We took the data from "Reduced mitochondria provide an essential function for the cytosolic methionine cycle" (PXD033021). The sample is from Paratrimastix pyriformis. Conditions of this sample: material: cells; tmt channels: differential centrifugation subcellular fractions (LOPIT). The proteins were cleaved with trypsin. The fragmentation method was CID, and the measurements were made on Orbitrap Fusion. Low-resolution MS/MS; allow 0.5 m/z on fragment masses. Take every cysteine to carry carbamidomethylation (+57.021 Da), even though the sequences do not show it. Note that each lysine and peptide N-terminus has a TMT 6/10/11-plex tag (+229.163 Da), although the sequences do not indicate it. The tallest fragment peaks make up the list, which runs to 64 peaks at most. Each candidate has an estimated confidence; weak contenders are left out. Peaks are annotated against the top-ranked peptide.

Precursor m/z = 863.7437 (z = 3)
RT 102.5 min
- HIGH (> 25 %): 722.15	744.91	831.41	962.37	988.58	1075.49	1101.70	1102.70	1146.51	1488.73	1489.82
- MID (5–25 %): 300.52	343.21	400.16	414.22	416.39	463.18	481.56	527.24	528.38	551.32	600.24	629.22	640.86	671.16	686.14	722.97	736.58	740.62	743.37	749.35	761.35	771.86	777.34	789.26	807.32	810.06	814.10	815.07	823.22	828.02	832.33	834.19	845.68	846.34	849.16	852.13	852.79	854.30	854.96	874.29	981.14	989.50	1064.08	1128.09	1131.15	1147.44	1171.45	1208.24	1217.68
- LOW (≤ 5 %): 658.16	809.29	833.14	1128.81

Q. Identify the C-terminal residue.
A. Arginine, symbol R.

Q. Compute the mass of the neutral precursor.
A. (m/z − 1.00728) × 3 = 2588.209 Da.

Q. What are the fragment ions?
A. 463.18 [y3]; 600.24 [y4]; 671.16 [y5]; 831.41 [y6]; 416.39 [y6++]; 962.37 [y7]; 1075.49 [y8]; 1146.51 [y9]; 1488.73 [y12]; 744.91 [y12++]; 981.14 [y17++]; 1131.15 [y20++]; 400.16 [b2]; 528.38 [b3]; 629.22 [b4]; 743.37 [b6]; 874.29 [b7]; 988.58 [b8]; 1101.70 [b9]; 551.32 [b9++]; 1064.08 [b18++]; 1128.09 [b19++]; 1208.24 [b20++]; 832.33 [y6 M+1]; 989.50 [b8 M+1]; 1102.70 [b9 M+1]; 1147.44 [y9 M+1]; 1489.82 [y12 M+1]

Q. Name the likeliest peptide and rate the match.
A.
1) VAQTGGMNIPNMALMCAHQCR, very strong

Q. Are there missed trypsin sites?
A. Count: 0.

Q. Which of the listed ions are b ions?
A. b2, b3, b4, b6, b7, b8, b9, b18, b19 and b20.

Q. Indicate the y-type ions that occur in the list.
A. y3, y4, y5, y6, y7, y8, y9, y12, y17 and y20.

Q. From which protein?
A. Fascin-like domain-containing protein (PAPYR_8497, A0ABQ8UF56), residues 57 to 77.